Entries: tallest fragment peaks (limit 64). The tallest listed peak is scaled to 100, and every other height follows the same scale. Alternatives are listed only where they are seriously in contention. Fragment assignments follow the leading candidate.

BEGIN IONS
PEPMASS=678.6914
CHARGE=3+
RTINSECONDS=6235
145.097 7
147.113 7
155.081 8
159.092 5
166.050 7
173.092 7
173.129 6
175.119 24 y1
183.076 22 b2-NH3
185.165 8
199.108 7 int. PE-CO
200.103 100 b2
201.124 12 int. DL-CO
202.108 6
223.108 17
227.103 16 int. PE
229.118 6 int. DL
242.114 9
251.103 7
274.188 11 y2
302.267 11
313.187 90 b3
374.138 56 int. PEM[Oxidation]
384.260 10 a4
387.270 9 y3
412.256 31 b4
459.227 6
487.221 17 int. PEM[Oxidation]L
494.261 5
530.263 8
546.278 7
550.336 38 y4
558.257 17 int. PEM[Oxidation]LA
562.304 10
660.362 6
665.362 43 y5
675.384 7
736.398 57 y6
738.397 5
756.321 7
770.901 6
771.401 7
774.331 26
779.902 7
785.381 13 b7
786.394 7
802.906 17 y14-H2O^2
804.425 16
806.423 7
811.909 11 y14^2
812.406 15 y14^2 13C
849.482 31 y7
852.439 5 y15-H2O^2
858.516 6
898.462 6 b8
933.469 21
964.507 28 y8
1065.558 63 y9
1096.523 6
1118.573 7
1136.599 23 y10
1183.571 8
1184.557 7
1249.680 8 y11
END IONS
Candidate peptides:
* AQLVPEM[Oxidation]LATDLADYLVR (0.99)
Chemical formula: C90H148N22O29S | Monoisotopic mass: 2033.0503 Da | Backbone bonds with an ion: 14 of 17 | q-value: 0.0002 | Taxon: Ectocarpus siliculosus | Neutral mass: 2033.052 Da | Order not shown by the fragments: A1-Q2, P5-M7
Likely also present: ATSYEEIC[Carbamidomethyl]AAIK, charge 2, m/z 678.33; its peaks: 147.113 = y1 | 173.092 = b2 | 562.304 = y5 | 675.384 = y6 | 804.425 = y7 | 933.469 = y8 | 1183.571 = y10

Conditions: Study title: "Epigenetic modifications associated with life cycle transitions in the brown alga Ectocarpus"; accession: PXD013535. Derived from Ectocarpus siliculosus. Experimental condition: strain: Ec32; material: histones from isolated nuclei; extract: acid-extracted histones, SDS-PAGE gel band, protease digest. Peptides were generated by digestion with trypsin. Spectra were recorded on Q Exactive HF-X using HCD fragmentation.